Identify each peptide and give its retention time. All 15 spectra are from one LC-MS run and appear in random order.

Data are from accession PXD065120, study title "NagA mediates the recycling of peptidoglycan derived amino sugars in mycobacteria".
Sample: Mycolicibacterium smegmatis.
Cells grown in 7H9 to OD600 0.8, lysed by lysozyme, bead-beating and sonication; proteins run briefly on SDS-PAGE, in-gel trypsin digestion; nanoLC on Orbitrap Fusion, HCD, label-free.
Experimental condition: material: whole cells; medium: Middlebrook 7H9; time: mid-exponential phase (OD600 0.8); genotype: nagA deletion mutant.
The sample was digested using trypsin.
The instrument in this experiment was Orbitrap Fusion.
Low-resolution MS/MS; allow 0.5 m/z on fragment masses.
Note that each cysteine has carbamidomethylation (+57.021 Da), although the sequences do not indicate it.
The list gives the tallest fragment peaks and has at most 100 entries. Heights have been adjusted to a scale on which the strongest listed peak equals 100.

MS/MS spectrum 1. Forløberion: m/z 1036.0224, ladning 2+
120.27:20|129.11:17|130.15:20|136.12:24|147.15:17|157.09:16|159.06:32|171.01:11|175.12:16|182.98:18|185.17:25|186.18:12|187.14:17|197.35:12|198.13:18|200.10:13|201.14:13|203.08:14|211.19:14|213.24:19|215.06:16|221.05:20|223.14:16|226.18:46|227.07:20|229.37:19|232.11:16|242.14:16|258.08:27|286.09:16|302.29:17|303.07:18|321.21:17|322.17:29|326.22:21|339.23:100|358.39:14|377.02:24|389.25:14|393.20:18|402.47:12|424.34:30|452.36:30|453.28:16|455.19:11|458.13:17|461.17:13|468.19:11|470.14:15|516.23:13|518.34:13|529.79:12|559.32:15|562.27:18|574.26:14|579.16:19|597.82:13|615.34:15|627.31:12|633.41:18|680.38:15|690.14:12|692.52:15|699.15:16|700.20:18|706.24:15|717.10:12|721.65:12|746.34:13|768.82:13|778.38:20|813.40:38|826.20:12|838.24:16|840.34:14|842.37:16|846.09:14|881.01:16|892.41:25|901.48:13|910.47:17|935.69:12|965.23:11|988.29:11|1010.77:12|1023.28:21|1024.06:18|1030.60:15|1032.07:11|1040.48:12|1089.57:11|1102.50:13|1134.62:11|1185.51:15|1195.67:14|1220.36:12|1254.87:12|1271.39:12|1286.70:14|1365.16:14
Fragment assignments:
* 157.09 = y1-H2O
* 175.12 = y1
* 211.19 = b2
* 321.21 = b3-H2O
* 322.17 = y2 or b3-NH3
* 339.23 = b3
* 424.34 = a4
* 452.36 = b4
* 562.27 = y5-NH3
* 579.16 = y5
* 746.34 = y7-NH3
* 892.41 = y8
* 1102.50 = y10-H2O
Putative IDs:
1. LPQIPATTEEVEALAADM[Oxidation]R (very strong, 99%)
Eluted at 89.2 min

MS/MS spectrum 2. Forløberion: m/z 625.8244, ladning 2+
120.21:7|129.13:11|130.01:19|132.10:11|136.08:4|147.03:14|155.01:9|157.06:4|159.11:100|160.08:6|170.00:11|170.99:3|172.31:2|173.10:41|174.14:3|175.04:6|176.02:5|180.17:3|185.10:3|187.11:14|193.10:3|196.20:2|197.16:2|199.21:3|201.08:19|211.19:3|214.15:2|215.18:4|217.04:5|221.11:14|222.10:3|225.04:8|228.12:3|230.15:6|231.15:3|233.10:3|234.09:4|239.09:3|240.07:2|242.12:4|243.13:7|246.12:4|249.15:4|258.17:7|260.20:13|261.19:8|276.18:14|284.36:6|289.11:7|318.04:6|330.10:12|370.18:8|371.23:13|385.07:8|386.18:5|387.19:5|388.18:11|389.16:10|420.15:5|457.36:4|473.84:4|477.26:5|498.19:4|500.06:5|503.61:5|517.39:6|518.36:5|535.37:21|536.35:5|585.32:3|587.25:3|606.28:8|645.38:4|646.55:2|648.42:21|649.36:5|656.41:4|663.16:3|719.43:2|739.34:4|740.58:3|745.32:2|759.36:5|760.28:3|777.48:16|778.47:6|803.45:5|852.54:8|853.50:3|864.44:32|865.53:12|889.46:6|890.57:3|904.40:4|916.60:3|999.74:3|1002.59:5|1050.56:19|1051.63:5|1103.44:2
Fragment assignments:
* 129.13 = y1-H2O
* 130.01 = y1-NH3
* 147.03 = y1
* 159.11 = Imm-W
* 173.10 = a2
* 201.08 = b2
* 243.13 = y2-NH3
* 260.20 = y2
* 370.18 = y3-H2O or b3-NH3
* 371.23 = y3-NH3
* 387.19 = b3
* 388.18 = y3
* 535.37 = y4
* 536.35 = y4 isotope
* 585.32 = b5-H2O
* 648.42 = y5
* 649.36 = y5 isotope
* 777.48 = y6
* 778.47 = y6 isotope
* 864.44 = y7
* 865.53 = y7 isotope
* 1050.56 = y8
* 1051.63 = y8 isotope
Putative IDs:
1. AEWSELFQLK (very strong, 99%)
Eluted at 93.8 min

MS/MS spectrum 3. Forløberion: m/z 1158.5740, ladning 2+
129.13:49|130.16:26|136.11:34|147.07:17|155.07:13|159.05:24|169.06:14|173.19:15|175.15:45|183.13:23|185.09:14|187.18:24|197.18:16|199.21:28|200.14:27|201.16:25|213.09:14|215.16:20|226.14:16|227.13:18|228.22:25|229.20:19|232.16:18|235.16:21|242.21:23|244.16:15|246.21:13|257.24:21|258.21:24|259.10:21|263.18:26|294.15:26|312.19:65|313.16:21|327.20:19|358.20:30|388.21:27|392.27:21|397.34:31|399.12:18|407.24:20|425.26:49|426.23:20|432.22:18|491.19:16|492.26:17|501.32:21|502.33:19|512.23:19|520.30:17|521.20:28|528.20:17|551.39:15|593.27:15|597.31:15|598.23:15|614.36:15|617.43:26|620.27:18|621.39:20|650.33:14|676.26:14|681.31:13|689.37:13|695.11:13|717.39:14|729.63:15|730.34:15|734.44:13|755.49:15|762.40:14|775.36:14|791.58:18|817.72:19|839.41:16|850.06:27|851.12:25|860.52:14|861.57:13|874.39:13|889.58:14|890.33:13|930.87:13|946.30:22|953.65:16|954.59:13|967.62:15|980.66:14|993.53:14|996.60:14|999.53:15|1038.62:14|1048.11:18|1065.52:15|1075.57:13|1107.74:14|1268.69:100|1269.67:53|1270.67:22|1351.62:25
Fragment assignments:
* 136.11 = Imm-Y
* 159.05 = Imm-W
* 175.15 = y1
* 199.21 = b2
* 246.21 = y2
* 294.15 = b3-H2O
* 312.19 = b3
* 397.34 = a4
* 407.24 = b4-H2O
* 425.26 = b4
* 520.30 = b5-H2O
* 597.31 = a6
* 650.33 = y5
* 999.53 = y7
* 1075.57 = b12-H2O
* 1351.62 = y11
Putative IDs:
1. TPLIISGPADGASHWYQEFAR (very strong, 99%)
Eluted at 89.9 min

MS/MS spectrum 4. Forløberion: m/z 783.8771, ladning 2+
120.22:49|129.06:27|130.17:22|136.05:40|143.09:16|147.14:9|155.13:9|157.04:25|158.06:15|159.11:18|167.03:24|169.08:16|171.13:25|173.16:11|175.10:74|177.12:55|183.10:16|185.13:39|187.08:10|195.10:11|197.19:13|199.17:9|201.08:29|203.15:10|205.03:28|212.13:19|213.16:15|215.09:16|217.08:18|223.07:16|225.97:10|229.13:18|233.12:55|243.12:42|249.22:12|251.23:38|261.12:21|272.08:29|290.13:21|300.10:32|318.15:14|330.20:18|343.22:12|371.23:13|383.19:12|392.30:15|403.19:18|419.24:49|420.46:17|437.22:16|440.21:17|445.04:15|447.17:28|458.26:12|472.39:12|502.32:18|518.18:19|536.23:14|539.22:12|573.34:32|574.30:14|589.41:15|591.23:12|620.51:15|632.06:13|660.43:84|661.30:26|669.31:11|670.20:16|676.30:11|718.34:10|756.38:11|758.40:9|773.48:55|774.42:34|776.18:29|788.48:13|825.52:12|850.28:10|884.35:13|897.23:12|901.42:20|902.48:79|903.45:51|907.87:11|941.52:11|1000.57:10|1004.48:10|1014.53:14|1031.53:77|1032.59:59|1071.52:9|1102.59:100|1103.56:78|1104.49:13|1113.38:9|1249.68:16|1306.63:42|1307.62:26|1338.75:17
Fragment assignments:
* 120.22 = Imm-F
* 175.10 = y1
* 233.12 = a2
* 243.12 = b2-H2O
* 261.12 = b2
* 290.13 = y2 or a3
* 300.10 = b3-H2O
* 318.15 = b3
* 403.19 = y3
* 437.22 = a4
* 447.17 = b4-H2O
* 502.32 = y4
* 518.18 = b5-H2O
* 536.23 = b5
* 573.34 = y5
* 574.30 = y5 isotope
* 660.43 = y6
* 661.30 = y6 isotope
* 756.38 = y7-NH3
* 773.48 = y7
* 774.42 = y7 isotope
* 902.48 = y8
* 903.45 = y8 isotope
* 1014.53 = y9-NH3
* 1031.53 = y9
* 1032.59 = y9 isotope
* 1102.59 = y10
* 1103.56 = y10 isotope
* 1249.68 = y11
* 1306.63 = y12
* 1307.62 = y12 isotope
Putative IDs:
1. EMGFAEELSAVLDR (very strong, 99%)
Eluted at 105.1 min

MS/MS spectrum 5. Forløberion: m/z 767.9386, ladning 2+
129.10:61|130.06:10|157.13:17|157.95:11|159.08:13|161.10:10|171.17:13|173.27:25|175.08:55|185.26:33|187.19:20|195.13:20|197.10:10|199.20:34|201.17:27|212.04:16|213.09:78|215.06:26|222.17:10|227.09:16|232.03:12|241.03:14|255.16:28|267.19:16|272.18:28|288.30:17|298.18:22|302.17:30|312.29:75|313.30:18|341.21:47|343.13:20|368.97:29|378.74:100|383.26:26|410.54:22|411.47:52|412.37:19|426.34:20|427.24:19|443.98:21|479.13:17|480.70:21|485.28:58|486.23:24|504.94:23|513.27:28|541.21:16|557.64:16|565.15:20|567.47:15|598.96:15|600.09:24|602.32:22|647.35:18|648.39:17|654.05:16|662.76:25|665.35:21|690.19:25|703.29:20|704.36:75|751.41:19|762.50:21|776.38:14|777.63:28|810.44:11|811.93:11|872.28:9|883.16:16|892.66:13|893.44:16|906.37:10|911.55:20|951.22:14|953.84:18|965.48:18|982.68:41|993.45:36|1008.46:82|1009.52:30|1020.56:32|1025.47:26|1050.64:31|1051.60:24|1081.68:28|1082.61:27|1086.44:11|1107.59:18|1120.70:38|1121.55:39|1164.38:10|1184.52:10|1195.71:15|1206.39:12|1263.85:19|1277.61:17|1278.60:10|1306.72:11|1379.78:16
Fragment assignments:
* 157.13 = y1-H2O
* 175.08 = y1
* 185.26 = a2
* 195.13 = b2-H2O
* 213.09 = b2
* 255.16 = y2-NH3
* 272.18 = y2
* 312.29 = b3
* 343.13 = y3
* 378.74 = y7++
* 383.26 = a4
* 411.47 = b4
* 412.37 = b4 isotope
* 485.28 = y5
* 486.23 = y5 isotope
* 513.27 = y10++
* 1025.47 = y10
* 1050.64 = b10
* 1051.60 = b10 isotope
* 1107.59 = y11-NH3
* 1121.55 = b11
* 1263.85 = b13
Putative IDs:
1. VIVVVPGDRDAAAPR (very strong, 99%)
Eluted at 38.9 min

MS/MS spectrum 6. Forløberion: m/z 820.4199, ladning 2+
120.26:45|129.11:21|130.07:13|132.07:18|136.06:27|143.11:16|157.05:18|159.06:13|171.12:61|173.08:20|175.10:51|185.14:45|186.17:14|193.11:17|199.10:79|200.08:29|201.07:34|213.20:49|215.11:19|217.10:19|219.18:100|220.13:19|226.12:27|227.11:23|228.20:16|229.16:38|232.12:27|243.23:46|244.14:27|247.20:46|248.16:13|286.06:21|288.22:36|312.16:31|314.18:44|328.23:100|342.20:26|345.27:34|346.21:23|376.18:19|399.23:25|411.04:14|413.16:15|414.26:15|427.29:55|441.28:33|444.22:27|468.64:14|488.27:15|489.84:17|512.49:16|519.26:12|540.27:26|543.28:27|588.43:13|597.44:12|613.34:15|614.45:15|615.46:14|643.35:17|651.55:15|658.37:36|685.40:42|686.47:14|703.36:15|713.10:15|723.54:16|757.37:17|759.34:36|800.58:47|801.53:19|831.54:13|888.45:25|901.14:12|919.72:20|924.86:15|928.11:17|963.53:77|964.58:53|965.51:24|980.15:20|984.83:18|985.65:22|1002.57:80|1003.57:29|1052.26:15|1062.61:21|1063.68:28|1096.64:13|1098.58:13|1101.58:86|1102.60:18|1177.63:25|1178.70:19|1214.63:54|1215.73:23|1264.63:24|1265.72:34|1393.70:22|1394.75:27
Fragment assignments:
* 136.06 = Imm-Y
* 157.05 = y1-H2O
* 175.10 = y1
* 215.11 = y2-NH3
* 219.18 = a2
* 229.16 = b2-H2O
* 232.12 = y2
* 247.20 = b2
* 328.23 = y3-NH3
* 345.27 = y3
* 376.18 = b3
* 427.29 = y4-NH3
* 444.22 = y4
* 543.28 = y5
* 685.40 = y7
* 686.47 = y7 isotope
* 800.58 = y8
* 801.53 = y8 isotope
* 963.53 = y9
* 964.58 = y9 isotope
* 1062.61 = y10
* 1177.63 = y11
* 1178.70 = y11 isotope
* 1264.63 = y12
* 1393.70 = y13
Putative IDs:
1. FVESDVYDAAVVLGR (very strong, 99%)
Eluted at 88.4 min

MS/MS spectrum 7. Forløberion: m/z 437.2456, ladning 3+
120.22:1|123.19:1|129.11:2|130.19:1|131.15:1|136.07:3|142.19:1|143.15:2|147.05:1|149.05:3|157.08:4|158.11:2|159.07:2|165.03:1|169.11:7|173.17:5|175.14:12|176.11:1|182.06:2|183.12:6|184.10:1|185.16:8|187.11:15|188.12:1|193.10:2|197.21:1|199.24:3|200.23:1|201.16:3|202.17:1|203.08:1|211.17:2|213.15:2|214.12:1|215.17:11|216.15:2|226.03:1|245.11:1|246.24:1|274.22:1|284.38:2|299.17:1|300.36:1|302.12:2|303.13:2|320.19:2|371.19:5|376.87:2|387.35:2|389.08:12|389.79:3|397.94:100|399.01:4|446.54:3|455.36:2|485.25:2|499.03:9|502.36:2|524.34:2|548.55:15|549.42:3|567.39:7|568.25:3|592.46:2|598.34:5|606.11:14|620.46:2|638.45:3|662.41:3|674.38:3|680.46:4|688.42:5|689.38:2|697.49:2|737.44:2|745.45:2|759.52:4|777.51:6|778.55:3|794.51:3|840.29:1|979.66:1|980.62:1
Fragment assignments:
* 157.08 = y1-H2O
* 175.14 = y1
* 187.11 = a2
* 215.17 = b2
* 371.19 = y3
* 389.08 = y7-H2O++ or y7-NH3++
* 397.94 = y7++
* 455.36 = y8++
* 499.03 = y9++
* 548.55 = y10++
* 567.39 = y5-NH3
* 606.11 = y11++
* 697.49 = y6
* 794.51 = y7
Putative IDs:
1. VDVSDPLGRPVR (very strong, 99%)
Eluted at 39.1 min

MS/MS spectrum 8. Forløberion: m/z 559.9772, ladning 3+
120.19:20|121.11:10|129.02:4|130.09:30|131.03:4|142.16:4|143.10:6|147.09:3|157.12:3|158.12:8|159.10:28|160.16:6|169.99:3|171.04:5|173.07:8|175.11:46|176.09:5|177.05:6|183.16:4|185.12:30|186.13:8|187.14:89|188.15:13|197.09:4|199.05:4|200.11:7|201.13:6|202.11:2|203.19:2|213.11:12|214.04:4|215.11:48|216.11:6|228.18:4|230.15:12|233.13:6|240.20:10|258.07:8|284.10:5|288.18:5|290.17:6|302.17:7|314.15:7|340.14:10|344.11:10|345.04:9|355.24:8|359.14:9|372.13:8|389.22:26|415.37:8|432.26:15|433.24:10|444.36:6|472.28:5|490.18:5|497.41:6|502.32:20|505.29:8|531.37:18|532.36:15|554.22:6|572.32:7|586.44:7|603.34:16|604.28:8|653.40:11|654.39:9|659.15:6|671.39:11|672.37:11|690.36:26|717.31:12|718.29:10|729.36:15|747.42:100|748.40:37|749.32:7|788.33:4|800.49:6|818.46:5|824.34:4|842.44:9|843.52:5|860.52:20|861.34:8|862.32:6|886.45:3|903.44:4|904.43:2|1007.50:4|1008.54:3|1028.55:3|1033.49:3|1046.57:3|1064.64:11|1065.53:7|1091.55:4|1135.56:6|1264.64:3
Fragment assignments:
* 120.19 = Imm-F
* 157.12 = y1-H2O
* 175.11 = y1
* 187.14 = a2
* 215.11 = b2
* 290.17 = y2
* 302.17 = y5++
* 314.15 = b3
* 372.13 = y3-NH3
* 389.22 = y3
* 415.37 = b4
* 472.28 = b5
* 502.32 = y4
* 603.34 = y5
* 604.28 = y5 isotope
* 653.40 = b8-H2O
* 671.39 = b8
* 690.36 = y6
* 729.36 = y7-H2O
* 747.42 = y7
* 748.40 = y7 isotope
* 818.46 = b9
* 842.44 = y8-H2O
* 843.52 = y8-H2O isotope
* 860.52 = y8
* 861.34 = y8 isotope
* 1007.50 = y9
* 1008.54 = y9 isotope
* 1046.57 = y10-H2O
* 1064.64 = y10
* 1065.53 = y10 isotope
* 1135.56 = y11
Putative IDs:
1. TLVTGAAGFIGSTLVDR (very strong, 99%)
Eluted at 92.6 min

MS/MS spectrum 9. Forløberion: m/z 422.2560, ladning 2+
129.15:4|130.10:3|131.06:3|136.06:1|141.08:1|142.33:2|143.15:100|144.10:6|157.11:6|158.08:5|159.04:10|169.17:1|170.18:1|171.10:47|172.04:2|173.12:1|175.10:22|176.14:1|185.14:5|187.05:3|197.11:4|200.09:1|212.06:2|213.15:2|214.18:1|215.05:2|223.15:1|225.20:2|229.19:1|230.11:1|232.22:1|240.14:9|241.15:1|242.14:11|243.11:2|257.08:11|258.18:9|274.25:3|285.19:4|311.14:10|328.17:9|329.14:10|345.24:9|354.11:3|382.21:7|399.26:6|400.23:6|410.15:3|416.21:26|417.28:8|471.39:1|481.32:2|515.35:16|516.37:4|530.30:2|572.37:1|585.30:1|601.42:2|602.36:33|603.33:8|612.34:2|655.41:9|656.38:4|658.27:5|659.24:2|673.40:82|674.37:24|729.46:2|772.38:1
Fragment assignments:
* 143.15 = a2
* 157.11 = y1-H2O
* 171.10 = b2
* 175.10 = y1
* 242.14 = b3
* 257.08 = y2-NH3
* 274.25 = y2
* 311.14 = b4-H2O
* 328.17 = y3-NH3 or y7-H2O++
* 329.14 = b4
* 345.24 = y3
* 399.26 = y4-NH3
* 400.23 = a5
* 410.15 = b5-H2O
* 416.21 = y4
* 417.28 = y4 isotope
* 515.35 = y5
* 516.37 = y5 isotope
* 602.36 = y6
* 603.33 = y6 isotope
* 655.41 = y7-H2O
* 673.40 = y7
* 674.37 = y7 isotope
Putative IDs:
1. AVASVAAVR (very strong, 99%)
Eluted at 26.3 min

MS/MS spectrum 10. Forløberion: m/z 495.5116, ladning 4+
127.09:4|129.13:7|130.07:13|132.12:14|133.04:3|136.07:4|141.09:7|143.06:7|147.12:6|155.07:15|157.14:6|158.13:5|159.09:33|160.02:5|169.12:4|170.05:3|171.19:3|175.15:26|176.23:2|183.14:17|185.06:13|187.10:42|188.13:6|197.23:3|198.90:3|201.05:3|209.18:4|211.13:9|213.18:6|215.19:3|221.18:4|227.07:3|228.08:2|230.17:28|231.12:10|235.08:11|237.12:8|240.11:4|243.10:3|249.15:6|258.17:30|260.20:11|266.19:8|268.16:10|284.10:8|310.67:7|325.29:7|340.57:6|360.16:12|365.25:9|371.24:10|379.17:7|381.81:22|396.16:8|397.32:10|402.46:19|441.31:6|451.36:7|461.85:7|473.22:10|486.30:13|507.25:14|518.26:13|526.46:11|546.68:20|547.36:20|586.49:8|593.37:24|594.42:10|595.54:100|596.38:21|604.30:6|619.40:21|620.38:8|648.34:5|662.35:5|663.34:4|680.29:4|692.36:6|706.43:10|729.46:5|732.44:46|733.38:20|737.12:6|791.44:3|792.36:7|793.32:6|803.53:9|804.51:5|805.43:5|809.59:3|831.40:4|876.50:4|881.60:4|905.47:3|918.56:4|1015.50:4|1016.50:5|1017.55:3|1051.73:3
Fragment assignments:
* 136.07 = Imm-Y
* 143.06 = b2
* 159.09 = Imm-W
* 175.15 = y1
* 365.25 = y9+++
* 379.17 = b4
* 473.22 = b9++
* 507.25 = b5
* 518.26 = y8++
* 546.68 = y9++
* 595.54 = y10++
* 604.30 = b6
* 662.35 = y5-H2O
* 680.29 = y5
Putative IDs:
1. AAVHQPWPGLIEAYRDR (very strong, 99%)
Eluted at 56.4 min

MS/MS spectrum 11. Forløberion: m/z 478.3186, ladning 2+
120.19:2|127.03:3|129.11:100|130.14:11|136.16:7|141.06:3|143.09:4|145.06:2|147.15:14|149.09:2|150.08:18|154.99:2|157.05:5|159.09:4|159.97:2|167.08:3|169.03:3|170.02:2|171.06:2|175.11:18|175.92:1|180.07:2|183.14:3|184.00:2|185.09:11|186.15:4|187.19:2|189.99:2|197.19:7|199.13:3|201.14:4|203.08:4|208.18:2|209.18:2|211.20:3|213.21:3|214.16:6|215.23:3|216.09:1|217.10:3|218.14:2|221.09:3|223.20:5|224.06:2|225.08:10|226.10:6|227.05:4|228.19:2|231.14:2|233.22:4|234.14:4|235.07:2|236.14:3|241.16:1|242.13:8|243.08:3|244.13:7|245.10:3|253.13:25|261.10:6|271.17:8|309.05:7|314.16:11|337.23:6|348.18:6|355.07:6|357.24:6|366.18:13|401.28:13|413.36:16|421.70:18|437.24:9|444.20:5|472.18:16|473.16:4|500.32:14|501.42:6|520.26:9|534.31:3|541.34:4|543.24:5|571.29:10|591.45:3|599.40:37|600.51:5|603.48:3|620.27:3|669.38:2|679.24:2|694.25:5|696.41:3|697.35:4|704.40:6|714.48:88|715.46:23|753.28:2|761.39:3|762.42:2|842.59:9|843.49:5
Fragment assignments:
* 157.05 = y1-H2O
* 175.11 = y1
* 214.16 = a2
* 225.08 = b2-NH3
* 242.13 = b2
* 271.17 = y2-NH3
* 357.24 = b3
* 401.28 = y3
* 421.70 = y7++
* 500.32 = y4
* 501.42 = y4 isotope
* 599.40 = y5
* 600.51 = y5 isotope
* 696.41 = y6-H2O
* 714.48 = y6
* 715.46 = y6 isotope
* 842.59 = y7
* 843.49 = y7 isotope
Putative IDs:
1. IKDVVIIR (very strong, 99%)
Eluted at 32.9 min

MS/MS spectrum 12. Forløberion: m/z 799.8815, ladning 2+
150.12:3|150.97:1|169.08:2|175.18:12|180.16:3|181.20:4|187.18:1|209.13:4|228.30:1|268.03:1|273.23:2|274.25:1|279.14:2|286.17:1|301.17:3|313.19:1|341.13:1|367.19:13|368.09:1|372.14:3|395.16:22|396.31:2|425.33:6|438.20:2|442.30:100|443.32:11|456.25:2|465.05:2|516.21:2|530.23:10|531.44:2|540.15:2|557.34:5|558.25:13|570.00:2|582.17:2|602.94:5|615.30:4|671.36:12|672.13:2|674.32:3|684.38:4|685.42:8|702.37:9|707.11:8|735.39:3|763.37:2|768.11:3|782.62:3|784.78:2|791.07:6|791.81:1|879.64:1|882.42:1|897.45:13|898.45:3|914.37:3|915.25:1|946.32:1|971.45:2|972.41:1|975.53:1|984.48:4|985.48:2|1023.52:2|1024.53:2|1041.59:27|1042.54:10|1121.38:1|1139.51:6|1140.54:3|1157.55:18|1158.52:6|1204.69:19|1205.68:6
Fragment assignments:
* 169.08 = b2-H2O
* 175.18 = y1
* 367.19 = a4
* 395.16 = b4
* 396.31 = b4 isotope
* 425.33 = y4-NH3
* 442.30 = y4
* 443.32 = y4 isotope
* 530.23 = a5
* 557.34 = y5
* 558.25 = b5
* 602.94 = y11++
* 615.30 = b6
* 671.36 = y12++
* 674.32 = a7
* 684.38 = b7-H2O
* 685.42 = y6
* 702.37 = b7
* 707.11 = y13++
* 791.07 = precursor-H2O++
* 897.45 = y8
* 898.45 = y8 isotope
* 914.37 = b9
* 915.25 = b9 isotope
* 984.48 = y9
* 985.48 = y9 isotope
* 1023.52 = y10-H2O
* 1041.59 = y10
* 1042.54 = b10
* 1139.51 = b11-H2O
* 1157.55 = b11
* 1158.52 = b11 isotope
* 1204.69 = y11
* 1205.68 = y11 isotope
Putative IDs:
1. GEAHYGSPDKDPAVR (very strong, 99%)
Eluted at 20.7 min

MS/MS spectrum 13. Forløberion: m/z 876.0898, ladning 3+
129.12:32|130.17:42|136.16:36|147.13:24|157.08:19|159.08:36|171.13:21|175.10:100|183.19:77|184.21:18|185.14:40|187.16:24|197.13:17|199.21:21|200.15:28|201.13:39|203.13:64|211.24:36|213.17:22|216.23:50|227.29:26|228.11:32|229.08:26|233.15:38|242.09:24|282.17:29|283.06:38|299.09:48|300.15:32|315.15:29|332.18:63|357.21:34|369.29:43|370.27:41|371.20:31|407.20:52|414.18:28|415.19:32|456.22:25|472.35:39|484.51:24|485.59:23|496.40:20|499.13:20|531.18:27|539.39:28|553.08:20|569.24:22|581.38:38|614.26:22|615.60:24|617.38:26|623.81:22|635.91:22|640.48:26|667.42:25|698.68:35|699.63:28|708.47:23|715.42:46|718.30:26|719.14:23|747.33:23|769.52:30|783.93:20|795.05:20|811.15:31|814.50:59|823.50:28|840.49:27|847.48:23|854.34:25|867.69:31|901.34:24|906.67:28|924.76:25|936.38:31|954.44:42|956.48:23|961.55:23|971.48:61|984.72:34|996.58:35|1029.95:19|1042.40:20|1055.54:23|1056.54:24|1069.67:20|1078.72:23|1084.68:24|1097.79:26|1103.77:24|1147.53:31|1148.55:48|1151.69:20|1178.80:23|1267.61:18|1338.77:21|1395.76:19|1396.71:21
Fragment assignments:
* 129.12 = y1-H2O
* 136.16 = Imm-Y
* 147.13 = y1
* 159.08 = Imm-W
* 171.13 = b2
* 200.15 = a3
* 228.11 = b3
* 407.20 = y3
* 769.52 = y6
* 783.93 = b14-H2O++
* 840.49 = y7
* 971.48 = y8
* 1042.40 = y9
* 1151.69 = y19++
Putative IDs:
1. LGGPQTYNHYPIGWAMAFNTPYK (very strong, 99%)
Eluted at 89.4 min

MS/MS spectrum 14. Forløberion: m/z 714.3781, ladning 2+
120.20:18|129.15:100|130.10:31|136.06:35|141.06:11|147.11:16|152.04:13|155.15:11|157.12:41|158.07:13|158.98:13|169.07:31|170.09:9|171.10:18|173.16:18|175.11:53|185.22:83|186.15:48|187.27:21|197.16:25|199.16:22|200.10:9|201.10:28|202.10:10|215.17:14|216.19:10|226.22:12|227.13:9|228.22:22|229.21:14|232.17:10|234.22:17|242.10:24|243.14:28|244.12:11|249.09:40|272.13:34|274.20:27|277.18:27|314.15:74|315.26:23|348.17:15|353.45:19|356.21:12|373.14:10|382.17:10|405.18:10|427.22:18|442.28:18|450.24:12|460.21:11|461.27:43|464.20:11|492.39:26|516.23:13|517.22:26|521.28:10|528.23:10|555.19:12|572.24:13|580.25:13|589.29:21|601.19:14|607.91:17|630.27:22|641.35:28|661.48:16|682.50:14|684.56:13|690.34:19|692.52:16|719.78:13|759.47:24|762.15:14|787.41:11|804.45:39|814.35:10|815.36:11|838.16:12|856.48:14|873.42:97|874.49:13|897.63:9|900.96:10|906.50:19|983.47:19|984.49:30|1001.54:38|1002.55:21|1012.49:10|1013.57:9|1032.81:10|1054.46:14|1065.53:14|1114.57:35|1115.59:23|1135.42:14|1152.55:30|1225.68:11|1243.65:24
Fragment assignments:
* 157.12 = a2 or y1-H2O
* 175.11 = y1
* 185.22 = b2
* 274.20 = y2
* 314.15 = b3
* 427.22 = b4
* 517.22 = y4
* 555.19 = b5
* 630.27 = y5
* 759.47 = y6
* 873.42 = y7
* 874.49 = y7 isotope
* 983.47 = y8-H2O
* 984.49 = y8-NH3
* 1001.54 = y8
* 1002.55 = y8 isotope
* 1114.57 = y9
* 1115.59 = y9 isotope
* 1243.65 = y10
Putative IDs:
1. IAELQNELNEVR (very strong, 99%)
Eluted at 55.8 min

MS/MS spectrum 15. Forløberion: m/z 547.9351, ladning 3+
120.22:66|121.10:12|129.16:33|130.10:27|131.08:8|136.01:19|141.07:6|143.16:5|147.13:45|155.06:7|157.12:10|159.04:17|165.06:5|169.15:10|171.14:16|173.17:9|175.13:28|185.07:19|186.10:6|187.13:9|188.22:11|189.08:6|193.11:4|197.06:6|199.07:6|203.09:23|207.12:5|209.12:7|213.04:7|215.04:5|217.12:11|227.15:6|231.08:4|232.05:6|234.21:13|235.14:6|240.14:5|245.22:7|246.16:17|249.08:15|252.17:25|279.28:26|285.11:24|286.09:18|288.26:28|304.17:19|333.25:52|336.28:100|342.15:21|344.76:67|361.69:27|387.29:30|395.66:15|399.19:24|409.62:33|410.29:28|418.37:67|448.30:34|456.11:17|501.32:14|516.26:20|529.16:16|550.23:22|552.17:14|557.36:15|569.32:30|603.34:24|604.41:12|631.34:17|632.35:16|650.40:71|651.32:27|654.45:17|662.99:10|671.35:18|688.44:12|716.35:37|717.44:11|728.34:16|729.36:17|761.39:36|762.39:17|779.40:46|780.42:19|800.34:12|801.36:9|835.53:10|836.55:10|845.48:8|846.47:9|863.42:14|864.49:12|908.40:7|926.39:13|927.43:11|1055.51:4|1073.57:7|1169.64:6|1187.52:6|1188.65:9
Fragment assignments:
* 120.22 = Imm-F
* 129.16 = y1-H2O
* 143.16 = a2
* 147.13 = y1
* 171.14 = b2
* 246.16 = y2
* 333.25 = y3
* 448.30 = y4
* 569.32 = b5
* 650.40 = y6
* 651.32 = y6 isotope
* 662.99 = y11++
* 716.35 = b6
* 717.44 = b6 isotope
* 779.40 = y7
* 780.42 = y7 isotope
* 845.48 = b7-H2O
* 863.42 = b7
* 908.40 = y8-H2O
* 926.39 = y8
* 1055.51 = y9-H2O
* 1073.57 = y9
* 1169.64 = y10-H2O
* 1187.52 = y10
Putative IDs:
1. LGFHNFFETTDSVK (very strong, 99%)
Eluted at 66.4 min